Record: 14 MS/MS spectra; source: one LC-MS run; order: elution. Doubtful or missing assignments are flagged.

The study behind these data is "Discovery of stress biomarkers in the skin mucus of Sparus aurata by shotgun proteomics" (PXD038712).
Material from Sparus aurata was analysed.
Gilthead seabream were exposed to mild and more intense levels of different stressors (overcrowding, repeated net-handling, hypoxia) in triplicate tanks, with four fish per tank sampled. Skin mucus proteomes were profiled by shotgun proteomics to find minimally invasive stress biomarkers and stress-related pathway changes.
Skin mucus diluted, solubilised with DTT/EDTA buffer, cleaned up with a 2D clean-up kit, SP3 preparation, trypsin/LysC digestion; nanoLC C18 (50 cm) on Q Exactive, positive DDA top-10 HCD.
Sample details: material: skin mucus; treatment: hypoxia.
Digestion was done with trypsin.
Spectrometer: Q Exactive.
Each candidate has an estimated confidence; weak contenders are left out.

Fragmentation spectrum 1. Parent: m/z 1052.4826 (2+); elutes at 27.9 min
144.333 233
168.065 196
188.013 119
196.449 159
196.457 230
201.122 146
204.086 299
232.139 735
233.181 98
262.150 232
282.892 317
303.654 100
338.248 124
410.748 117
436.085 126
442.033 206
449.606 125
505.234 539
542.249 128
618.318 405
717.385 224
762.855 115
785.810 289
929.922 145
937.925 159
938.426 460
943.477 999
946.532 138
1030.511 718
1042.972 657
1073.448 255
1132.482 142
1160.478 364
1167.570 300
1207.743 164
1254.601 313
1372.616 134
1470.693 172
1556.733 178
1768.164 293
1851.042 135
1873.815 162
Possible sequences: {"VEGSSSSSGASHSPEVLGTDGR picked at isotope +1": "90%"}
Formula: C83H135N27O37
Calculated monoisotopic mass: 2101.9512 Da
Explained intensity: 59%
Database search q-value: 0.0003
Explained peaks:
201.12: a(2)
232.14: y(2)
505.23: y(5)
618.32: y(6)
717.39: y(7)
937.93: y(20)^2
938.43: y(20)^2 isotope
943.48: y(9)
1030.51: y(10)
1042.97: prec-H2O^2
1073.45: b(12)
1132.48: a(13)
1160.48: b(13)
1167.57: y(11)
1254.60: y(12)
1556.73: y(16)

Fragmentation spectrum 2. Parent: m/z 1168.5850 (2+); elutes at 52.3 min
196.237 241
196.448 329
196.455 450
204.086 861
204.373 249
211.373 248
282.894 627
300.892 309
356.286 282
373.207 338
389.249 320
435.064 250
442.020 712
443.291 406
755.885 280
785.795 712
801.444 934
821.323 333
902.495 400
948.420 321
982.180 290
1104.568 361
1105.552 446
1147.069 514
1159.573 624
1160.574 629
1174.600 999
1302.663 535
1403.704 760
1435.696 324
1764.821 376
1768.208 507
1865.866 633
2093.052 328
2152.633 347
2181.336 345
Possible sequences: {"KVGSVTC[Carbamidomethyl]EATQGSQTPVSETLR picked at isotope +1": "90%"}
Formula: C95H163N29O37S
Calculated monoisotopic mass: 2334.1485 Da
Explained intensity: 28%
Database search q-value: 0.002
Explained peaks:
389.25: y(3)
801.44: y(7)
902.50: y(8)
1159.57: prec-NH3^2
1174.60: y(11)
1302.66: y(12)
1403.70: y(13)

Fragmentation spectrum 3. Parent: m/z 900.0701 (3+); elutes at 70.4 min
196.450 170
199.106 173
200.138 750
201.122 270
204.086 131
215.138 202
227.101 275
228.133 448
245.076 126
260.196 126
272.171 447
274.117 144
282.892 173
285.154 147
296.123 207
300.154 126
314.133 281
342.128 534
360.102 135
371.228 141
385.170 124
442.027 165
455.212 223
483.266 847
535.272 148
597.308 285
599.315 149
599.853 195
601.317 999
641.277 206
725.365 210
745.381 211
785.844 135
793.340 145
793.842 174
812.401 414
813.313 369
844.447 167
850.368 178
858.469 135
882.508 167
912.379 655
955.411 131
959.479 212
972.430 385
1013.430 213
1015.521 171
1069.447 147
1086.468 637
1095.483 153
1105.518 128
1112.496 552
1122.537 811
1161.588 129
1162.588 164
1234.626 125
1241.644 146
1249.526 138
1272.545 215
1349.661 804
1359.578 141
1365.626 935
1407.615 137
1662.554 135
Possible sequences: {"SIPANHYDDVPESWNC[Carbamidomethyl]SQNPNPR picked at isotope +1": "99%"}
Formula: C114H165N35O40S
Calculated monoisotopic mass: 2696.1674 Da
Explained intensity: 32%
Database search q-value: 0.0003
Protein match: Zgc:152774 (zgc:152774, A0A671W0X2)
Explained peaks:
201.12: b(2)
272.17: y(2)
296.12: int PES-H2O
314.13: int PES
483.27: y(4)
597.31: y(5)
725.37: y(6)
793.34: y(13)^2
793.84: y(13)^2 isotope
812.40: y(7)
972.43: y(8)
1013.43: b(9)
1069.45: y(9)-NH3
1086.47: y(9)
1112.50: b(10)
1272.55: y(10)
1359.58: y(11)
1407.62: b(13)-H2O

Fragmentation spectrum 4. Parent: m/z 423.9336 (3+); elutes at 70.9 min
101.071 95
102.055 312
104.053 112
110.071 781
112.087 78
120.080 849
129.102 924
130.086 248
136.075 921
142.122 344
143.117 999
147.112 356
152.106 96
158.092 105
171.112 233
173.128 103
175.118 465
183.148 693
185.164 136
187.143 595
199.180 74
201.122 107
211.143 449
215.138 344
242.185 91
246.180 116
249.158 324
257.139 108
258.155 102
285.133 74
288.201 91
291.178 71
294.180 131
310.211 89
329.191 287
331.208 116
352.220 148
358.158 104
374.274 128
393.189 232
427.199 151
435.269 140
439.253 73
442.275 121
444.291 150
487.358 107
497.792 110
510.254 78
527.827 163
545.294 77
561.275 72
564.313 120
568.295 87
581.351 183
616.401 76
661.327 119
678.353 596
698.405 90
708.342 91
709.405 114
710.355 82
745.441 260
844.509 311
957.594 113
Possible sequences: {"ITPLVEEIKVK picked at isotope +1": "99%"}
Formula: C59H105N13O17
Calculated monoisotopic mass: 1267.7751 Da
Explained intensity: 29%
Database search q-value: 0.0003
Explained peaks:
102.06: imm. E
129.10: y(1)-H2O
130.09: y(1)-NH3
147.11: y(1)
187.14: a(2)
215.14: b(2)
246.18: y(2)
294.18: b(3)-H2O
352.22: y(9)^3
374.27: y(3)
487.36: y(4)
527.83: y(9)^2
616.40: y(5)
745.44: y(6)
844.51: y(7)
957.59: y(8)

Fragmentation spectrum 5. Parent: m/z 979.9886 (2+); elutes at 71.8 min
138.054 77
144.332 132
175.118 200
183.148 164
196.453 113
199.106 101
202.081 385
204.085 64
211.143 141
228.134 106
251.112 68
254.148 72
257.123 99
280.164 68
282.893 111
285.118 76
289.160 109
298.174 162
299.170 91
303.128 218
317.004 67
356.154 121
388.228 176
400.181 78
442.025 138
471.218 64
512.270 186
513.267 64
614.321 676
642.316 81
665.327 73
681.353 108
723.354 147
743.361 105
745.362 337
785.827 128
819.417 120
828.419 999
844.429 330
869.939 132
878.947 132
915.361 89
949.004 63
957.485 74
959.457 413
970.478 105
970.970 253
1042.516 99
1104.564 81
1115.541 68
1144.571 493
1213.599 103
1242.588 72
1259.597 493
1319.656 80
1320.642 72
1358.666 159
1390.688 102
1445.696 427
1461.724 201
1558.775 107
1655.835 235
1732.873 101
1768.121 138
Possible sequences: {"SNTPISVDGKDVMPEVNR picked at isotope +1": "99%"}
Formula: C81H136N24O30S
Calculated monoisotopic mass: 1956.9575 Da
Explained intensity: 73%
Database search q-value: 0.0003
Protein match: Glucose-6-phosphate isomerase (GPI, A0A671TJT3)
Explained peaks:
175.12: y(1)
183.15: int PI-CO
199.11: int TP
202.08: b(2)
211.14: int PI
280.16: int PIS-H2O
285.12: b(3)-H2O
289.16: y(2)
298.17: int PIS
303.13: b(3)
388.23: y(3)
400.18: b(4)
512.27: int PISVD
513.27: b(5)
614.32: y(5)
681.35: b(7)-H2O
723.35: y(13)^2
745.36: y(6)
819.42: y(15)-H2O^2
828.42: y(15)^2
844.43: y(7)
869.94: y(16)-H2O^2
878.95: y(16)^2
959.46: y(8)
970.48: prec-H2O^2
970.97: prec-NH3^2
1144.57: y(10)
1213.60: b(12)
1259.60: y(11)
1358.67: y(12)
1445.70: y(13)
1558.78: y(14)
1655.84: y(15)

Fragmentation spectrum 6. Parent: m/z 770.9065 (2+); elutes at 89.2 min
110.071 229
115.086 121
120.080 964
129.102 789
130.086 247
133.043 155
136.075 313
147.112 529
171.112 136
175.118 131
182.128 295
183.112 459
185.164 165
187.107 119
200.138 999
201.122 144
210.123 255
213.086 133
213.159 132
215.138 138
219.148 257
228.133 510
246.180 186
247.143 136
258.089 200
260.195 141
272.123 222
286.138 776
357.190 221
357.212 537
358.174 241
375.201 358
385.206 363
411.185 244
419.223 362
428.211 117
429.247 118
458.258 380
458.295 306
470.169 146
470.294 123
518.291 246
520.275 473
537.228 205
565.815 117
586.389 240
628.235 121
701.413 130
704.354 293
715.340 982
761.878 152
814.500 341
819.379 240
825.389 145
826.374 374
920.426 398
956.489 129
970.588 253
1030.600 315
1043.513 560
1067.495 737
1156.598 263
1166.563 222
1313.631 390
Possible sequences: {"LGDVISIQPC[Carbamidomethyl]PDVK": "90%"}
Formula: C67H113N17O22S
Calculated monoisotopic mass: 1539.7967 Da
Explained intensity: 35%
Explained peaks:
129.10: y(1)-H2O
130.09: y(1)-NH3
133.04: imm. C(cam)
147.11: y(1)
171.11: b(2)
246.18: y(2)
272.12: int GDV
286.14: b(3)
357.21: a(4)
385.21: b(4)
458.26: y(4)
470.17: int PC[Carbamidomethyl]PD
715.34: y(6)
825.39: y(7)-H2O
826.37: y(7)-NH3
956.49: y(8)
1043.51: y(9)
1156.60: y(10)

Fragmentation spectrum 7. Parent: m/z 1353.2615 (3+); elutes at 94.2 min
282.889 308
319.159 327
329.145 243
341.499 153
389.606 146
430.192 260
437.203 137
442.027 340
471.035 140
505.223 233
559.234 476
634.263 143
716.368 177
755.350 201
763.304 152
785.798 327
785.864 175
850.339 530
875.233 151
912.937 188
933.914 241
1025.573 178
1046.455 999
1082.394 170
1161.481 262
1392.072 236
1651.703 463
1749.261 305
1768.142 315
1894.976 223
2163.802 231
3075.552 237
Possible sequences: {"TEAQEPVPSPTHPPVVIN[Deamidated]PADDDEDEDDPVSEEGEDGK picked at isotope +1": "55%", "TEAQEPVPSPTHPPVVINPADDDEDEDDPVSEEGEDGK picked at isotope +2": "30%"}
A deamidated peptide is hard to tell from a heavier isotope of the unmodified one.
Protein match: Zinc finger CCCH-type containing 11A (zc3h11a, A0A671UBU3)
Explained peaks, assuming the first:
319.16: y(3)
329.15: int EAQ
430.19: b(4)
505.22: y(5)
559.23: b(5)
634.26: y(6)
755.35: b(7)
763.30: y(7)
850.34: y(8)
1046.46: y(10)
1161.48: y(11)
1392.07: y(26)^2
1651.70: y(31)^2

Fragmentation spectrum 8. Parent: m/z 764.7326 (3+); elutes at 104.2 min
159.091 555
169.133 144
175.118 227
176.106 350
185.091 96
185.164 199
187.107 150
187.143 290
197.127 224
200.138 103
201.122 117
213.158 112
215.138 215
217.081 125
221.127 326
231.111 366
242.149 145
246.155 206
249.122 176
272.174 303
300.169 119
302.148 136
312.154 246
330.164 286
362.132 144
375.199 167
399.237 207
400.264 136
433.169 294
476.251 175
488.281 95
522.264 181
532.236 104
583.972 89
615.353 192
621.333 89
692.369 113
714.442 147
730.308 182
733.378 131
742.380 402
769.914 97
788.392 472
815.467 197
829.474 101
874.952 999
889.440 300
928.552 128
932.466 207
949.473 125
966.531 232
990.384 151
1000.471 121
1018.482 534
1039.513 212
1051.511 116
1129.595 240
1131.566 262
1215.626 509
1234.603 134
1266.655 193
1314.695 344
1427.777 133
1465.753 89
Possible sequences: {"LTDVDPSVAQHYHDILLEAR": "90%"}
Formula: C101H158N28O33
Calculated monoisotopic mass: 2291.1546 Da
Explained intensity: 32%
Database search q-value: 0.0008
Protein match: IQ motif containing GTPase activating protein 1 (IQGAP1, A0A671W2W0)
Explained peaks:
175.12: y(1)
187.14: a(2)
197.13: b(2)-H2O
215.14: b(2)
246.16: y(2)
312.15: b(3)-H2O
330.16: b(3)
375.20: y(3)
488.28: y(4)
714.44: y(6)
733.38: y(12)^2
829.47: y(7)
874.95: y(15)^2
932.47: y(16)^2
966.53: y(8)
1039.51: y(18)^2
1129.60: y(9)
1266.66: y(10)
1465.75: y(12)

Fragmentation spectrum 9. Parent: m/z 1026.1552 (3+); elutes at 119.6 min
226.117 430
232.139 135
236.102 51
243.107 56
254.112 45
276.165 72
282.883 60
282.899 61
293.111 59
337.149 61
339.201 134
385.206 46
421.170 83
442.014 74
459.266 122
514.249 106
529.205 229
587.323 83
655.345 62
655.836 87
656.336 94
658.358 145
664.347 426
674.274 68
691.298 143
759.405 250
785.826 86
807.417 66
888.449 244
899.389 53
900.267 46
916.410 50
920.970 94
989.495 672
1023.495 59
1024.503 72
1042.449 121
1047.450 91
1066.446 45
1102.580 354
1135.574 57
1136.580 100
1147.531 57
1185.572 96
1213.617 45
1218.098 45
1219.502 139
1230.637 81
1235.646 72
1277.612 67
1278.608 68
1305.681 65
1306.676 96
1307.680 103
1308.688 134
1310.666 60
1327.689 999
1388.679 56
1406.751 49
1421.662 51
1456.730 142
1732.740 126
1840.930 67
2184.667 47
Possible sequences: {"GVYEQNPQM[Oxidation]GDPSSLEPQITETAQNIGR picked at isotope +1": "60%", "GVYEQNPQMGDP[Oxidation]SSLEPQITETAQNIGR picked at isotope +1": "35%"}
The peaks do not settle the modification site.
Protein match: Thyroid hormone receptor interactor 10 (TRIP10, A0A671TZK2)
Explained peaks, assuming the first:
226.12: int PQ
232.14: y(2)
243.11: int QN
293.11: int YE
339.20: int PQI
385.21: int PSSL
421.17: int YEQ
459.27: y(4)
514.25: int PSSLE
587.32: y(5)
655.35: y(12)-H2O^2
655.84: y(12)-NH3^2
656.34: y(12)-NH3^2 isotope
658.36: y(6)
664.35: y(12)^2
674.27: b(6)-NH3
691.30: b(6)
759.41: y(7)
888.45: y(8)
899.39: b(8)-NH3
916.41: b(8)
920.97: y(17)^2
989.50: y(9)
1102.58: y(10)
1213.62: y(11)-NH3
1230.64: y(11)
1310.67: y(12)-NH3
1327.69: y(12)
1456.73: y(13)
1840.93: y(17)

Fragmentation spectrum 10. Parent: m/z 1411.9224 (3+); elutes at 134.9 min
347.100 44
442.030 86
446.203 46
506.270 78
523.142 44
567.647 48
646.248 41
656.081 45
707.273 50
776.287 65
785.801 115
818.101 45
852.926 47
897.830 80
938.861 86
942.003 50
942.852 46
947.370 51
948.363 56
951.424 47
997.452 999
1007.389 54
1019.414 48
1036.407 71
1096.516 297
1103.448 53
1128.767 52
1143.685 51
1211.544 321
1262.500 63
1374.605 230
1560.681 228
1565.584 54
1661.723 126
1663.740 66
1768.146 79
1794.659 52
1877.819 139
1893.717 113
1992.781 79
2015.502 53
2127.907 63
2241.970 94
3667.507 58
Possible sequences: {"NEPDNHQSGGPEGEDC[Carbamidomethyl]AVVNSYSQ[Deamidated]TWYDVPC[Carbamidomethyl]SFAYPR": "80%", "NEPDNHQSGGPEGEDC[Carbamidomethyl]AVVN[Deamidated]SYSQTWYDVPC[Carbamidomethyl]SFAYPR": "5%", "another sequence or form": "15%"}
The peaks do not settle the modification site.
Protein match: C-type lectin domain containing 1 (cldc1, A0A671YLQ2)
Explained peaks, assuming the first:
347.10: int DC[Carbamidomethyl]A
506.27: y(4)
707.27: b(6)
897.83: b(17)^2
938.86: b(18)-NH3^2
947.37: b(18)^2
997.45: y(8)
1036.41: b(10)
1096.52: y(9)
1211.54: y(10)
1262.50: b(12)
1374.61: y(11)
1560.68: y(12)
1661.72: y(13)
1794.66: b(17)
1877.82: y(15)
1893.72: b(18)
1992.78: b(19)
2127.91: y(17)
2241.97: y(18)

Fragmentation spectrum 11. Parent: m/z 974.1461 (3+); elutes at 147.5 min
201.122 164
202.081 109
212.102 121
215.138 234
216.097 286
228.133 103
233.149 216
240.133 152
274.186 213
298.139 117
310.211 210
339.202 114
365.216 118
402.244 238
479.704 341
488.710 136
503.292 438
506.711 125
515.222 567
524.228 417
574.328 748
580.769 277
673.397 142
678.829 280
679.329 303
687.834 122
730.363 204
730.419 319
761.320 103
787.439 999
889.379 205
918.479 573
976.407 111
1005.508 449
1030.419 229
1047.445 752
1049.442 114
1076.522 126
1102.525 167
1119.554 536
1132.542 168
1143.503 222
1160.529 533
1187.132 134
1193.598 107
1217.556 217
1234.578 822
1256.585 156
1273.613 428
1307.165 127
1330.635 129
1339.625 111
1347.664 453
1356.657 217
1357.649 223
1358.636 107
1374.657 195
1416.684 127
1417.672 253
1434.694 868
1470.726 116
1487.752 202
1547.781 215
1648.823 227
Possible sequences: no confident match

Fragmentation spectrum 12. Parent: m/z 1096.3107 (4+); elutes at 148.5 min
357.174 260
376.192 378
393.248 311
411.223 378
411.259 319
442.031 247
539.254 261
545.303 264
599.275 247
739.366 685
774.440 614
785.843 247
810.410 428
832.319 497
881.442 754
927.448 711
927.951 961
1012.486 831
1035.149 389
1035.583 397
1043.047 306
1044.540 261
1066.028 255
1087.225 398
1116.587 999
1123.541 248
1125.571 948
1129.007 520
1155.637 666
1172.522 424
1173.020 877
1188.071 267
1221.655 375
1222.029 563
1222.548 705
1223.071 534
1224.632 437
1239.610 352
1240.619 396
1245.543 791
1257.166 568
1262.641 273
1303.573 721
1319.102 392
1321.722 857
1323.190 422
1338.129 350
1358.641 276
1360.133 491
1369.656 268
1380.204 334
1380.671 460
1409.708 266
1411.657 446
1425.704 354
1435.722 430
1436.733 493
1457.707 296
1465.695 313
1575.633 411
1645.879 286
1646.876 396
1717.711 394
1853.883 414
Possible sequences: {"ELDLRGPSVPSDLVLIGDHAFPLAMNSQGQVLMAASLYGSGR": "90%"}
Formula: C192H309N53O60S2
Calculated monoisotopic mass: 4381.2199 Da
Explained intensity: 25%
Explained peaks:
376.19: y(4)
539.25: y(5)
739.37: y(7)
810.41: y(8)
881.44: y(9)
1012.49: y(10)
1043.05: b(20)^2
1116.59: b(21)^2
1125.57: y(11)
1221.66: b(23)^2
1224.63: y(12)
1257.17: b(24)^2
1409.71: y(14)

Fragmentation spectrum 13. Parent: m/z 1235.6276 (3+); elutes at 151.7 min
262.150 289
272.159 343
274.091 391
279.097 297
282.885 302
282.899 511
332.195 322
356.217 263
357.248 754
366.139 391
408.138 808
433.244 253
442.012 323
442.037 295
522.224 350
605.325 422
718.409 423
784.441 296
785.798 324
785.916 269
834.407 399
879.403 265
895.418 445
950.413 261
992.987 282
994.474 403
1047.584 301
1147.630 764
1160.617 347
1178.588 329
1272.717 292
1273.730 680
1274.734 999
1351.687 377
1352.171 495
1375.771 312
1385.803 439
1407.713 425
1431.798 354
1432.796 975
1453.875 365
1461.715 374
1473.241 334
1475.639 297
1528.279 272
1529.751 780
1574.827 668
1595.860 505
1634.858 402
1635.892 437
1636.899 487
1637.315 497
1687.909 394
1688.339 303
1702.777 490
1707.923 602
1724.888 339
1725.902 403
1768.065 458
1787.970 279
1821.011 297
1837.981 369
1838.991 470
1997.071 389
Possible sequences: {"AFLTTLN[Deamidated]ELNDYAGQHEVIAENLTSQIITELSR": "75%", "AFLTTLNELN[Deamidated]DYAGQHEVIAENLTSQIITELSR": "10%", "another sequence or form": "15%"}
The peaks do not settle the modification site.
Protein match: Formin binding protein 1 (FNBP1, A0A671X6J2)
Explained peaks, assuming the first:
262.15: y(2)
332.20: b(3)
433.24: b(4)
605.33: y(5)
718.41: y(6)
895.42: b(16)^2
1147.63: y(10)
1407.71: y(25)^2
1529.75: y(27)^2
1574.83: y(14)
1687.91: y(15)

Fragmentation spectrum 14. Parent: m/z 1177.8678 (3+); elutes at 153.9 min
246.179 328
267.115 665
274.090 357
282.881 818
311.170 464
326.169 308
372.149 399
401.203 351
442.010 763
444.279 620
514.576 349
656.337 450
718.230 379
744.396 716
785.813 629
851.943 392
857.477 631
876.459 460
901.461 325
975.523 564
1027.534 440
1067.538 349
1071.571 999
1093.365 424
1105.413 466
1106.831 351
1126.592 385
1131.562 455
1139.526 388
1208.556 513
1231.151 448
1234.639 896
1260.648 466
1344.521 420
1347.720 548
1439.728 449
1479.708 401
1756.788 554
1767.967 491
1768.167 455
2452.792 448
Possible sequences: {"MYPTDDC[Carbamidomethyl]EPC[Carbamidomethyl]KPGEVEQFLYDVIQEALQR picked at isotope +1": "90%"}
Formula: C153H232N38O52S3
Calculated monoisotopic mass: 3529.5840 Da
Explained intensity: 28%
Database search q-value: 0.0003
Protein match: Glycogen debranching enzyme (AGL, A0A671UFB2)
Explained peaks:
267.12: a(2)
718.23: int PTDDC[Carbamidomethyl]E
744.40: y(6)
857.48: y(7)
876.46: y(14)^2
1067.54: y(18)^2
1071.57: y(9)
1234.64: y(10)
1347.72: y(11)